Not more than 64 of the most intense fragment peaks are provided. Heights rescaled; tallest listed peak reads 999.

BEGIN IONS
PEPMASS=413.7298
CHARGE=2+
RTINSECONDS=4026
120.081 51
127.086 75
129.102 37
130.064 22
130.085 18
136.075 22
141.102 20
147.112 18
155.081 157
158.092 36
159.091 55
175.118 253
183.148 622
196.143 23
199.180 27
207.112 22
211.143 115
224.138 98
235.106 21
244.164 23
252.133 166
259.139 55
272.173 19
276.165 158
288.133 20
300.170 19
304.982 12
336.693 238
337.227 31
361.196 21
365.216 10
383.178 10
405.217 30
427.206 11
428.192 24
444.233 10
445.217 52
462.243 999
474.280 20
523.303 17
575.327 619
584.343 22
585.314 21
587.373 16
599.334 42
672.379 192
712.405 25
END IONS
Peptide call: LPPGWTR
Confidence: 75%
Measured neutral mass: 825.445 Da
Ion assignments: 175.118 -> y1 +R | 276.165 -> y2 +T | 462.243 -> y3 +W | 211.143 -> b2 +LP | 365.216 -> b4 +PG | 158.092 -> y1-NH3 | 259.139 -> y2-NH3 | 444.233 -> y3-H2O | 445.217 -> y3-NH3 | 183.148 -> a2 | 405.217 -> prec-NH3(2+) | 127.086 -> int. PG-CO | 155.081 -> int. PG | 252.133 -> int. PPG | 288.133 -> int. WT | 159.091 -> imm W

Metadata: This one is from Mus musculus. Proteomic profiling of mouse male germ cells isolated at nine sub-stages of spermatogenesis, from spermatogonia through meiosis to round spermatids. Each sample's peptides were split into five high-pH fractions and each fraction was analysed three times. Recorded for this sample: material: male germ cells; fraction: fraction 5. The protein sample was treated with trypsin for digestion. Fragment spectra were generated by HCD and measured on Q Exactive HF.